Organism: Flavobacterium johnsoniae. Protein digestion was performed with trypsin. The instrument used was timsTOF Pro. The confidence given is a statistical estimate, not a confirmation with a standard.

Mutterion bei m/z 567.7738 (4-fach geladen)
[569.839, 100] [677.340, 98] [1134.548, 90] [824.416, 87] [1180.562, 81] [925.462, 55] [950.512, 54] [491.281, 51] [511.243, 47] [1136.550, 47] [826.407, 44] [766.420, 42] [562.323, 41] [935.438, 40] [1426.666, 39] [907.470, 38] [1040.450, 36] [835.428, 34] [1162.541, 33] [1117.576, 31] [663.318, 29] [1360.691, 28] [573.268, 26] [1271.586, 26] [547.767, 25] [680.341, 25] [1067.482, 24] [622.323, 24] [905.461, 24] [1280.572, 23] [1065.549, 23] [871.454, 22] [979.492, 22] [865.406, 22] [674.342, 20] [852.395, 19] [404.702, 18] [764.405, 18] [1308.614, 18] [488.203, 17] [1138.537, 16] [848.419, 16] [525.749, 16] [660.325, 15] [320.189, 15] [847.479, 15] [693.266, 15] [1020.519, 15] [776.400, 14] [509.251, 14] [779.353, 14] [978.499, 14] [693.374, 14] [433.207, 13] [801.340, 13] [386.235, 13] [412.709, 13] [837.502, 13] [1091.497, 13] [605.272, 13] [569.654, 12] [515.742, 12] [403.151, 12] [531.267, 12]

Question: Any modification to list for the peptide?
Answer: No, none.

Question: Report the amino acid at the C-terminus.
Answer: Residue: lysine (K).

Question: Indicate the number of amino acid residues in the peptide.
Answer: Length: 20 residues.

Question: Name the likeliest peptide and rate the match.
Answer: NHKELADGIDSYTFDASEKK (prob. 0.99)

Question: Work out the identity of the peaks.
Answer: y6 (677.340), p^2 (1134.548), y7 (824.416), b11 (1180.562), y8 (925.462), y4 (491.281), y5 (562.323), b13-H2O (1426.666), y8-H2O (907.470), b11-H2O (1162.541), b12-H2O^2 (663.318), b5 (622.323), b8 (865.406), b7^2 (404.702), y6-NH3 (660.325), b4 (509.251), y14-H2O^2 (779.353), b9 (978.499), b6 (693.374), b8^2 (433.207), y3-H2O (386.235), y7^2 (412.709)

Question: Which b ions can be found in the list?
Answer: b4, b5, b6, b7, b8, b9 and b11.

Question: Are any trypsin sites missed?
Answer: The sequence shows 2: after K3 and K19.

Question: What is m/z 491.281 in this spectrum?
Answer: Ion: y4. m/z: 491.281. Corresponds to the last 4 residues (SEKK), charge 1+.